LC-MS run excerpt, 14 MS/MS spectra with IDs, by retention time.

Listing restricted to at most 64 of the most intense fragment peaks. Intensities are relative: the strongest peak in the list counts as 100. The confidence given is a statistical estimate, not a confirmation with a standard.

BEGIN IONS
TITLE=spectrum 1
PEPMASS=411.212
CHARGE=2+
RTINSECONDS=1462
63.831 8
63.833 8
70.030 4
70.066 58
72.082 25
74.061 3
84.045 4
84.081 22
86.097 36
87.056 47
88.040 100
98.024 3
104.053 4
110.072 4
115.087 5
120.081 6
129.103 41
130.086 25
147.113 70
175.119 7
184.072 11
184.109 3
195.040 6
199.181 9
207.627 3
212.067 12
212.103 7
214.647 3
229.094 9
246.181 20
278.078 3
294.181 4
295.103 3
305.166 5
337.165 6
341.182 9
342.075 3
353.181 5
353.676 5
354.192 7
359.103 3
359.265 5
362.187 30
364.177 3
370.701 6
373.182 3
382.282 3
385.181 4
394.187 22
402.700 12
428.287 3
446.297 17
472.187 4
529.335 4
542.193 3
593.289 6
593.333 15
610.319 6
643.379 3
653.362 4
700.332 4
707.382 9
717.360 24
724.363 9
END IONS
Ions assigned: 147.113 (y1) | 87.056 (a1) | 129.103 (y1-18) | 86.097 (Imm-L/I) | 130.086 (y1-17) | 72.082 (Imm-V) | 84.081 (Imm-K-17) | 246.181 (y2) | 446.297 (y4) | 593.333 (y5) | 402.700 (parent-17^2+) | 212.067 (b2-17) | 229.094 (b2) | 707.382 (y6) | 354.192 (y6^2+) | 359.265 (y3) | 529.335 (y5-64) | 104.053 (Imm-M) | 359.103 (b3-17) | 428.287 (y4-18) | 214.647 (y4-18^2+) | 643.379 (y6-64)
Assignment: NNM[Oxidation]SLVK
Est. probability: 99%
Formula: C33H60N10O12S; Monoisotopic mass: 820.4113 Da; Bonds covered: 6 of 6; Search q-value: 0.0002

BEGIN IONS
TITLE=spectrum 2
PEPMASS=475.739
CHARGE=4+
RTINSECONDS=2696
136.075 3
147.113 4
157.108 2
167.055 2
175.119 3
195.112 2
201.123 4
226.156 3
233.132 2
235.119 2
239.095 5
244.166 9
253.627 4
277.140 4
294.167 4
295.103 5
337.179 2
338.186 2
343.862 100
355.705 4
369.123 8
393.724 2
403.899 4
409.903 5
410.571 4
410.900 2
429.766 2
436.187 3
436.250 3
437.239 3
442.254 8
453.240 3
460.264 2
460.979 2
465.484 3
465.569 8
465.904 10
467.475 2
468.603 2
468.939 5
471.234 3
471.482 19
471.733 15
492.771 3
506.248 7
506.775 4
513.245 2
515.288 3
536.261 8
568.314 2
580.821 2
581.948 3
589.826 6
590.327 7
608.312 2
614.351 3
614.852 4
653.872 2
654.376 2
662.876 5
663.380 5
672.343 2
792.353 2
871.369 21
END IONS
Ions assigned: 343.862 (y9^3+) | 871.369 (b7) | 471.482 (parent-17^4+) | 471.733 (parent-17^4+ 13C) | 465.904 (y12^3+ 13C) | 536.261 (y14^3+) | 465.569 (y12^3+) | 506.248 (b4) | 294.167 (b2) | 277.140 (b2-17) | 253.627 (b4^2+) | 355.705 (y7^2+) | 506.775 (y9-17^2+) | 175.119 (y1) | 471.234 (parent-18^4+) | 436.187 (b7^2+) | 515.288 (y9^2+) | 136.075 (Imm-Y) | 157.108 (y1-18)
Assignment: HRPDYSDYRGPGARPR
Est. probability: 90%
Formula: C81H122N30O24; Monoisotopic mass: 1898.9248 Da; Bonds covered: 5 of 15; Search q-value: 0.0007

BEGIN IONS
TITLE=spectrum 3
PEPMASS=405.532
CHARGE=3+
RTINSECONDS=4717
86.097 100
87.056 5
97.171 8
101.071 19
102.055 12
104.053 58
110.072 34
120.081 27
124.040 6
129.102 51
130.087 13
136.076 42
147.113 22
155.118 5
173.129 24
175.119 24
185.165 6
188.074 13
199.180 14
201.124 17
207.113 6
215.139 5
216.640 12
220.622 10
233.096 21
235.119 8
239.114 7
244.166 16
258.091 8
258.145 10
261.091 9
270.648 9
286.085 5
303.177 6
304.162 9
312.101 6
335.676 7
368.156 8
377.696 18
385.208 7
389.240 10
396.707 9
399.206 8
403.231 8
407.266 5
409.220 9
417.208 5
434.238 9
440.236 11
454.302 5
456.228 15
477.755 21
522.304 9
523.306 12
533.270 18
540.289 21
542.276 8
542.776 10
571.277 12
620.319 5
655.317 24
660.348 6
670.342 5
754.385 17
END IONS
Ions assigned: 86.097 (Imm-L/I) | 104.053 (Imm-M) | 110.072 (Imm-H) | 173.129 (internal SL-28) | 175.119 (y1) | 655.317 (y5) | 540.289 (y4) | 233.096 (a2) | 477.755 (y8^2+) | 377.696 (y6^2+) | 533.270 (y9-18^2+) | 201.124 (internal SL) | 754.385 (y6) | 102.055 (Imm-E) | 542.776 (y9^2+ 13C) | 261.091 (b2) | 434.238 (y7^2+) | 304.162 (y2) | 270.648 (y4^2+) | 542.276 (y9^2+) | 403.231 (y3)
Assignment: MESLVDHVER
Est. probability: 99%
Formula: C50H83N15O18S; Monoisotopic mass: 1213.5761 Da; Bonds covered: 9 of 9; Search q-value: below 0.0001
Likely co-fragmented peptide: FRGVEAHNPNAYVMHAGR, charge 5, m/z 406.00; its peaks: 303.177 (y3) | 440.236 (y4) | 571.277 (y5) | 660.348 (b6) | 670.342 (y6)

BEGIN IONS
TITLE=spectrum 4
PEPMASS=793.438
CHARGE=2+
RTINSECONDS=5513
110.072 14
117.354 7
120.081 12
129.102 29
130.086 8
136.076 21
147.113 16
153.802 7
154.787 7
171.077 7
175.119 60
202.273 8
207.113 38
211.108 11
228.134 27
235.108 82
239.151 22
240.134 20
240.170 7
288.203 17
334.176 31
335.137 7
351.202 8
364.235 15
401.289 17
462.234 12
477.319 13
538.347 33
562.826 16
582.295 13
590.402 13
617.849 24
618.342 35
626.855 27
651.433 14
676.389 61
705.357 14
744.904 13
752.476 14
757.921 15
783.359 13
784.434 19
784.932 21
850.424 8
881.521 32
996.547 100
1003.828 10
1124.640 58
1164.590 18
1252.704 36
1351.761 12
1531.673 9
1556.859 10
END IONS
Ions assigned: 996.547 (y8) | 235.108 (b2) | 676.389 (y11^2+) | 175.119 (y1) | 1124.640 (y9) | 207.113 (a2) | 1252.704 (y10) | 618.342 (y10-17^2+) | 538.347 (y4) | 881.521 (y7) | 334.176 (b3) | 228.134 (internal VQ) | 626.855 (y10^2+) | 617.849 (y10-18^2+) | 784.932 (parent-17^2+) | 136.076 (Imm-Y) | 784.434 (parent-18^2+) | 288.203 (y2) | 401.289 (y3) | 562.826 (y9^2+) | 364.235 (internal IHI) | 757.921 (y12^2+) | 752.476 (y6) | 651.433 (y5) | 705.357 (b6) | 110.072 (Imm-H) | 477.319 (internal IHIL) | 1351.761 (y11) | 462.234 (b4)
Assignment: AYVQKDETIHILR
Est. probability: 99%
Formula: C71H116N20O21; Monoisotopic mass: 1584.8624 Da; Bonds covered: 12 of 12; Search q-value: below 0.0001

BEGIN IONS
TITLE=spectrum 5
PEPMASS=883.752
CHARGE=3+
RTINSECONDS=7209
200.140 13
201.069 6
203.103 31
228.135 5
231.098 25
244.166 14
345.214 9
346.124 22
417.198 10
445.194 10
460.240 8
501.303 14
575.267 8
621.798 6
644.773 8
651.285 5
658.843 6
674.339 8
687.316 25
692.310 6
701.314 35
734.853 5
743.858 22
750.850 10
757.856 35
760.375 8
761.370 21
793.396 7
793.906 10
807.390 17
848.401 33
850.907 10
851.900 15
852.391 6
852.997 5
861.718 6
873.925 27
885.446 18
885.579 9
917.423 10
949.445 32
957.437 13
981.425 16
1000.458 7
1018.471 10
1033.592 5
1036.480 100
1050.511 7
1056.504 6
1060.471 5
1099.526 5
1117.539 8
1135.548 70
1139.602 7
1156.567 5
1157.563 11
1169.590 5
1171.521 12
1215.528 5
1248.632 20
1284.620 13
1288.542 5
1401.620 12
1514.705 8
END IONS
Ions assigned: 1036.480 (y10) | 1135.548 (y11) | 757.856 (b12^2+) | 701.314 (b11^2+) | 848.401 (y8) | 949.445 (y9) | 203.103 (a2) | 231.098 (b2) | 346.124 (b3) | 761.370 (y7) | 1248.632 (y12) | 807.390 (b13^2+) | 244.166 (y2) | 1401.620 (b11) | 417.198 (a4) | 445.194 (b4) | 850.907 (b14^2+) | 1018.471 (y10-18) | 345.214 (y3) | 674.339 (y6) | 575.267 (y5) | 1117.539 (y11-18) | 644.773 (b10^2+) | 1514.705 (b12) | 460.240 (y4) | 692.310 (b11-18^2+) | 1288.542 (b10) | 1060.471 (b9)
Assignment: TEDVKKEDDC[Nethylmaleimide]IIVSTSSVDDTPK
Est. probability: 99%
Formula: C110H181N27O46S; Monoisotopic mass: 2648.2375 Da; Bonds covered: 16 of 22; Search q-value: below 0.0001

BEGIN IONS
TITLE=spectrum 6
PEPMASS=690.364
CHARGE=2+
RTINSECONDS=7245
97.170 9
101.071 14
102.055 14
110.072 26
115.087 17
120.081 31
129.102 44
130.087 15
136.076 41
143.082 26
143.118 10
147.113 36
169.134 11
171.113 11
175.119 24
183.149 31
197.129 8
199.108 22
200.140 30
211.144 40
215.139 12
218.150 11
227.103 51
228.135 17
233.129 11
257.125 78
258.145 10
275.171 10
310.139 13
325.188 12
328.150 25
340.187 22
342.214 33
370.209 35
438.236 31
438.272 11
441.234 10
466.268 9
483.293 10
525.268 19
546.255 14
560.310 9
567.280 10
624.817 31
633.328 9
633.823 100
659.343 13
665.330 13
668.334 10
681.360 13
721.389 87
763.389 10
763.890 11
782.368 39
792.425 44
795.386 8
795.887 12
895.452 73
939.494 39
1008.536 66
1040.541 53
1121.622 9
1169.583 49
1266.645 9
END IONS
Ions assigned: 633.823 (y11^2+) | 721.389 (y6) | 1040.541 (y9) | 227.103 (internal PE) | 1169.583 (y10) | 129.102 (y1-18) | 792.425 (y7) | 136.076 (Imm-Y) | 211.144 (b2) | 939.494 (y8) | 147.113 (y1) | 438.236 (y3) | 624.817 (y11-18^2+) | 120.081 (Imm-F) | 183.149 (a2) | 328.150 (internal PET) | 199.108 (internal PE-28) | 340.187 (b3) | 525.268 (y4) | 130.087 (y1-17) | 102.055 (Imm-E) | 546.255 (internal PETFA) | 101.071 (Imm-Q) | 310.139 (internal PET-18) | 681.360 (parent-18^2+) | 659.343 (b6) | 169.134 (internal PV-28) | 275.171 (y2) | 258.145 (y2-17) | 441.234 (b4) | 1266.645 (y11) | 197.129 (internal PV)
Assignment: LPETFAPVSYQK
Est. probability: 99%
Formula: C65H98N14O19; Monoisotopic mass: 1378.7133 Da; Bonds covered: 10 of 11; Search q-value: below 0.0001

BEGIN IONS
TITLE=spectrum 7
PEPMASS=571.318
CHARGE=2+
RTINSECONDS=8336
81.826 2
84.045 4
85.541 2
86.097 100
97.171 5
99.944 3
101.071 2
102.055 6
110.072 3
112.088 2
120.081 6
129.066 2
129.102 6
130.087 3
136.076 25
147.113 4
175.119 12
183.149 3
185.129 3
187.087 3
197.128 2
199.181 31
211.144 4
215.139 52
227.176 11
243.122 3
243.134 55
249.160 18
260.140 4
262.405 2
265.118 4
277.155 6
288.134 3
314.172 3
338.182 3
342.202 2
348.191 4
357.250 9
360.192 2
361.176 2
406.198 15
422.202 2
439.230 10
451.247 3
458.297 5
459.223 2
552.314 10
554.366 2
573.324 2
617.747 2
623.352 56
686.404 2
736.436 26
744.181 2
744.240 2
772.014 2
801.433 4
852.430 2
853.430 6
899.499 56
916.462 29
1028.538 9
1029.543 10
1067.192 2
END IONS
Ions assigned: 86.097 (Imm-L/I) | 623.352 (y5) | 899.499 (y7) | 243.134 (b2) | 215.139 (a2) | 736.436 (y6) | 136.076 (Imm-Y) | 249.160 (internal YI-28) | 406.198 (b3) | 175.119 (y1) | 1029.543 (y8 13C) | 439.230 (y3) | 552.314 (y4) | 1028.538 (y8) | 277.155 (internal YI) | 102.055 (Imm-E) | 84.045 (Imm-E-18) | 265.118 (internal TY) | 348.191 (internal YIA) | 185.129 (internal IA) | 338.182 (y2) | 112.088 (Imm-R-17) | 422.202 (y3-17)
Assignment: LEYIALTYR
Est. probability: 99%
Formula: C54H84N12O15; Monoisotopic mass: 1140.6179 Da; Bonds covered: 8 of 8; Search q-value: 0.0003

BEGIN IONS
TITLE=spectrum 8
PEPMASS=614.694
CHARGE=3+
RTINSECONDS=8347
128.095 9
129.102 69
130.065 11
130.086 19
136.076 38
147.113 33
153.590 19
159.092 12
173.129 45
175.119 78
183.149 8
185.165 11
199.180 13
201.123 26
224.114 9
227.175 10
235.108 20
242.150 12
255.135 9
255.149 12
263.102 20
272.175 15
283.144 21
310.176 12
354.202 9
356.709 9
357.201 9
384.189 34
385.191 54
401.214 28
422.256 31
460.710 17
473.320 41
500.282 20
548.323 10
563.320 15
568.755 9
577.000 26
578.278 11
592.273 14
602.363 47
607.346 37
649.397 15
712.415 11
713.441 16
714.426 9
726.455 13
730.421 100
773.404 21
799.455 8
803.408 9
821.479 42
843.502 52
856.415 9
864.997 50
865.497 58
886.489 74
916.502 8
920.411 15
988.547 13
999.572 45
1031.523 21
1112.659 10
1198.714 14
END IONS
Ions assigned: 730.421 (y6) | 886.489 (b8) | 129.102 (y1-18) | 865.497 (y15^2+ 13C) | 843.502 (y7) | 864.997 (y15^2+) | 602.363 (y5) | 173.129 (a2) | 999.572 (b9) | 821.479 (y14^2+) | 473.320 (y4) | 147.113 (y1) | 422.256 (y7^2+) | 577.000 (y15^3+) | 201.123 (b2) | 773.404 (b7) | 130.086 (y1-17) | 713.441 (y12^2+) | 649.397 (y11^2+) | 1198.714 (y10) | 199.180 (internal LI-28) | 242.150 (internal IQ) | 712.415 (y6-18) | 1112.659 (b10) | 548.323 (b10-17^2+) | 227.175 (internal LI) | 356.709 (y6-18^2+) | 357.201 (y6-17^2+)
Assignment: ISSEKVELIIQEGIRK
Est. probability: 99%
Formula: C81H144N22O26; Monoisotopic mass: 1841.0622 Da; Bonds covered: 12 of 15; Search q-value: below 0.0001

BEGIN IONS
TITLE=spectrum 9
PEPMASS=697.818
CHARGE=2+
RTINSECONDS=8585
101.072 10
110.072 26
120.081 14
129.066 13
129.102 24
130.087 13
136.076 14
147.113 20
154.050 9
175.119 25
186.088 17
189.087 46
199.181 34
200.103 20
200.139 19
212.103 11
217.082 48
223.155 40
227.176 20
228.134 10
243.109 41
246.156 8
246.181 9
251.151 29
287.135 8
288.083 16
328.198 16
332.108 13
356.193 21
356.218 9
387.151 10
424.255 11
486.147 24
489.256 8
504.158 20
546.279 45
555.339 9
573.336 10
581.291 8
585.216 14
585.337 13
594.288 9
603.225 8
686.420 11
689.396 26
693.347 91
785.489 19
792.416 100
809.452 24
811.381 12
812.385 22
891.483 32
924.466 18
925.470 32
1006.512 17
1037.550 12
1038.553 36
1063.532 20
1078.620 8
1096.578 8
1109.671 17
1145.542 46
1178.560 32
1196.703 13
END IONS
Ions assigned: 792.416 (y7) | 693.347 (y6) | 217.082 (b2) | 189.087 (a2) | 546.279 (y5) | 1178.560 (y11) | 891.483 (y8) | 175.119 (y1) | 486.147 (b5-18) | 1063.532 (y10) | 504.158 (b5) | 1006.512 (y9) | 288.083 (internal DGD) | 585.216 (b6-18) | 120.081 (Imm-F) | 332.108 (b3) | 387.151 (internal DGDV) | 489.256 (y4) | 603.225 (b6) | 246.156 (y2)
Assignment: SEDGDVVFGGWAR
Est. probability: 99%
Formula: C61H87N17O21; Monoisotopic mass: 1393.6262 Da; Bonds covered: 10 of 12; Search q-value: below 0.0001
Likely co-fragmented peptide: QASPNIVIALAGNK, charge 2, m/z 698.40; its peaks: 147.113 (y1) | 200.103 (b2) | 287.135 (b3) | 573.336 (y6) | 686.420 (y7) | 785.489 (y8) | 1078.620 (b11) | 1109.671 (y11) | 1196.703 (y12)

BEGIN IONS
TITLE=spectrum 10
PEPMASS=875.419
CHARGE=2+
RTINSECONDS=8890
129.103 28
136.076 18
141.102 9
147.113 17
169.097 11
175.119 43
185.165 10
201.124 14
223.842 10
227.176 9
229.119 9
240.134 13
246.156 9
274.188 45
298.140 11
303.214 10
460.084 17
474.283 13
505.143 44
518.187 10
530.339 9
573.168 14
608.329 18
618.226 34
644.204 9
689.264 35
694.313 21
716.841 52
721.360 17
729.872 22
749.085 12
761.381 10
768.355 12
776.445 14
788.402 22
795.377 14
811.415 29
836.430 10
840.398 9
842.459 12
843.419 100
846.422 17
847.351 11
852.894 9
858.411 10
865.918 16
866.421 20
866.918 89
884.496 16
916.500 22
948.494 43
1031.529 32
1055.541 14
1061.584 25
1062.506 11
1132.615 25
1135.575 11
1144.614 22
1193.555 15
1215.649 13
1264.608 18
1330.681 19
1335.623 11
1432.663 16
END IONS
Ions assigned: 843.419 (parent-64^2+) | 505.143 (b3) | 948.494 (y8) | 689.264 (b5) | 618.226 (b4) | 129.103 (y1-18) | 1132.615 (y10) | 1061.584 (y9) | 866.421 (parent-18^2+) | 147.113 (y1) | 884.496 (y8-64) | 776.445 (y6) | 303.214 (y2) | 530.339 (y4)
Assignment: C[Nethylmaleimide]M[Oxidation]ELALGDVM[Oxidation]NIRK
Est. probability: 99%
Formula: C72H124N20O24S3; Monoisotopic mass: 1748.8259 Da; Bonds covered: 8 of 13; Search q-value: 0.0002

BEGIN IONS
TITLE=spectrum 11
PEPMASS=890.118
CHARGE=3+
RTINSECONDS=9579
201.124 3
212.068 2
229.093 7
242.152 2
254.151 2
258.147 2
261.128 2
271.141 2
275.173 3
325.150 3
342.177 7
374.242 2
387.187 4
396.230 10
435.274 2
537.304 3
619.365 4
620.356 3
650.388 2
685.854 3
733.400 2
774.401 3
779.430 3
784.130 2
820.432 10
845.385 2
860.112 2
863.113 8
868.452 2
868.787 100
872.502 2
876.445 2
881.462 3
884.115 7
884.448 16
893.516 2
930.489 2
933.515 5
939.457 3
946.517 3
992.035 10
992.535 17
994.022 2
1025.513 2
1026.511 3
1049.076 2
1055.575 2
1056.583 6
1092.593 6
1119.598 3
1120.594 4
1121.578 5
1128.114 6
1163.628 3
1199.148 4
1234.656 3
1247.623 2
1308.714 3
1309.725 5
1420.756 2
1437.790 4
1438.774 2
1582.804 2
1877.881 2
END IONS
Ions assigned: 868.787 (parent-64^3+) | 992.535 (b8) | 884.448 (parent-17^3+) | 396.230 (y6^2+) | 884.115 (parent-18^3+) | 1121.578 (b9) | 1234.656 (b10) | 774.401 (y12^2+) | 939.457 (b15^2+) | 1025.513 (y16^2+) | 1877.881 (b15) | 1247.623 (b20^2+) | 435.274 (y3)
Assignment: GKNYRPLYEIPHM[Oxidation]FDAREFLR
Est. probability: 90%
Formula: C122H182N34O32S; Monoisotopic mass: 2667.3380 Da; Bonds covered: 7 of 20; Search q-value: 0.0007

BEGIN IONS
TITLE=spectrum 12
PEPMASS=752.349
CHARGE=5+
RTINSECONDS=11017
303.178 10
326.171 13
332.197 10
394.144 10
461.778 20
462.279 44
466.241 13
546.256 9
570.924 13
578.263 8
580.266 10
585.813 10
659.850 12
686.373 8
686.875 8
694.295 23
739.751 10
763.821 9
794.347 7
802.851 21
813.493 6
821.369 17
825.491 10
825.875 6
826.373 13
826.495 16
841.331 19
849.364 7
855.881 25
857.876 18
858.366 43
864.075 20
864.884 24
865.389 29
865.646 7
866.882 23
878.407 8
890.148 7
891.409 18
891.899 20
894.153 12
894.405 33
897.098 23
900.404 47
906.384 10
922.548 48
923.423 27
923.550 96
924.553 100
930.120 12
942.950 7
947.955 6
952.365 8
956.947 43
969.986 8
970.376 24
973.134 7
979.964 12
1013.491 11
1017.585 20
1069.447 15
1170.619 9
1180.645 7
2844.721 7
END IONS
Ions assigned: 900.404 (b15^2+) | 956.947 (b16^2+) | 858.366 (y13-17^2+) | 865.389 (b14^2+ 13C) | 923.423 (y14^2+) | 855.881 (b14-18^2+) | 970.376 (y6) | 864.884 (b14^2+) | 897.098 (b23^3+) | 694.295 (y4) | 866.882 (y13^2+) | 802.851 (y12^2+) | 891.899 (b15-17^2+) | 864.075 (b22^3+) | 841.331 (y5) | 857.876 (y13-18^2+) | 821.369 (b13^2+) | 1069.447 (y7) | 466.241 (y3) | 979.964 (y15^2+) | 930.120 (b24^3+) | 1013.491 (b17^2+) | 303.178 (y2) | 952.365 (y6-18) | 973.134 (b25^3+)
Assignment: ALDDKDC[Nethylmaleimide]WDRLGQSALLQGNHQVVEM[Oxidation]C[Nethylmaleimide]YQR
Est. probability: 90%
Formula: C159H245N47O53S3; Monoisotopic mass: 3756.7083 Da; Bonds covered: 13 of 29; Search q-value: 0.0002

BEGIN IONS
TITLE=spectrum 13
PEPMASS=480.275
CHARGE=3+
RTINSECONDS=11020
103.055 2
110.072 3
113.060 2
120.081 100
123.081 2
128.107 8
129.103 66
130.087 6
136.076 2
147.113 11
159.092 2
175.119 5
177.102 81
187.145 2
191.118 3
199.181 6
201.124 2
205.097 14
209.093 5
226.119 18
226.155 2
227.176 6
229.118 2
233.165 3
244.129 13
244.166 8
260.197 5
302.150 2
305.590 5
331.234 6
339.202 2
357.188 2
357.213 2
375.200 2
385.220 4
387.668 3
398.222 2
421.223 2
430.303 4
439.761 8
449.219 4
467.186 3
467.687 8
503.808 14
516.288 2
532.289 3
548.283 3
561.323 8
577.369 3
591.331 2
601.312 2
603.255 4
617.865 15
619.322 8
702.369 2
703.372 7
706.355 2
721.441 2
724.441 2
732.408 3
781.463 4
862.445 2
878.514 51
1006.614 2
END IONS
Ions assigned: 120.081 (Imm-F) | 177.102 (a2) | 129.103 (y1-18) | 878.514 (y8) | 617.865 (y11^2+) | 503.808 (y9^2+) | 205.097 (b2) | 244.129 (internal DK) | 147.113 (y1) | 439.761 (y8^2+) | 561.323 (y10^2+) | 619.322 (internal PGFFVA) | 331.234 (y3) | 130.087 (y1-17) | 260.197 (y2) | 430.303 (y4) | 781.463 (y7) | 449.219 (internal PGFF) | 548.283 (internal PGFFV) | 577.369 (y5) | 724.441 (y6) | 357.213 (internal LDK) | 302.150 (internal PGF) | 201.124 (internal LD-28) | 226.155 (internal KP) | 1006.614 (y9) | 229.118 (internal LD) | 862.445 (b8)
Assignment: GFLDKPGFFVALK
Est. probability: 99%
Formula: C72H107N15O16; Monoisotopic mass: 1437.8020 Da; Bonds covered: 11 of 12; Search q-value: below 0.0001
Likely co-fragmented peptide: FIHIPLIC[Nethylmaleimide]AER, charge 3, m/z 479.60; its peaks: 175.119 (y1) | 375.200 (y3) | 398.222 (b3) | 603.255 (y4) | 721.441 (b6)

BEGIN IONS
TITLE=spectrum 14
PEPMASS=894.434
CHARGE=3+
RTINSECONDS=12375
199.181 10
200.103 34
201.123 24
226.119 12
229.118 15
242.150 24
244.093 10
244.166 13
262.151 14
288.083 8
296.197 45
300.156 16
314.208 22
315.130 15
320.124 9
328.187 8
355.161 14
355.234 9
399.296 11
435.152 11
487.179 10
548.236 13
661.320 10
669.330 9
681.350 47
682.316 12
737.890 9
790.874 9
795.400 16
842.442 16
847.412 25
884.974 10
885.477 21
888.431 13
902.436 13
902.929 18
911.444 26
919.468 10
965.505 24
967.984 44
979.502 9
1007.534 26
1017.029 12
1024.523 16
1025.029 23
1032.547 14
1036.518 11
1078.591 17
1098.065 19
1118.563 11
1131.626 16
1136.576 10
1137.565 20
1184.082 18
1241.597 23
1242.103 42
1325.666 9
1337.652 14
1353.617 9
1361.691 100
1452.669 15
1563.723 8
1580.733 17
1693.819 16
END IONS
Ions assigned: 967.984 (y17^2+) | 1242.103 (y22^2+ 13C) | 200.103 (b2) | 911.444 (y16^2+) | 847.412 (y15^2+) | 1025.029 (y18^2+ 13C) | 1241.597 (y22^2+) | 1137.565 (y10) | 1098.065 (y19^2+) | 1184.082 (y21^2+) | 902.929 (y16-17^2+) | 1580.733 (y14) | 1024.523 (y18^2+) | 842.442 (y7) | 1693.819 (y15) | 315.130 (b3) | 1452.669 (y13) | 1337.652 (y12) | 902.436 (y16-18^2+) | 888.431 (parent-18^3+) | 1036.518 (y9) | 435.152 (internal DGDF) | 487.179 (b5) | 790.874 (y14^2+) | 979.502 (y8) | 320.124 (internal GDF) | 669.330 (y12^2+) | 355.234 (internal LLQ) | 288.083 (internal DGD) | 1563.723 (y14-17)
Assignment: AQDGDFLLQLQDAETGHGFLNTYK
Est. probability: 99%
Formula: C119H177N31O40; Monoisotopic mass: 2680.2769 Da; Bonds covered: 14 of 23; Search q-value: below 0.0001

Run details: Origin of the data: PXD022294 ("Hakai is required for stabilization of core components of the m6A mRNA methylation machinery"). Biological source: Drosophila melanogaster. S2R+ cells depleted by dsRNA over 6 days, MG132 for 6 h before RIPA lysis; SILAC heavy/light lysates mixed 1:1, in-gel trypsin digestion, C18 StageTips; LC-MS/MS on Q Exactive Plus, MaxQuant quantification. Recorded for this sample: strain: S2R+; material: cells; genotype: control knockdown (lacZ dsRNA). The proteins underwent trypsin digestion. Fragmentation by HCD; spectra measured on Q Exactive Plus.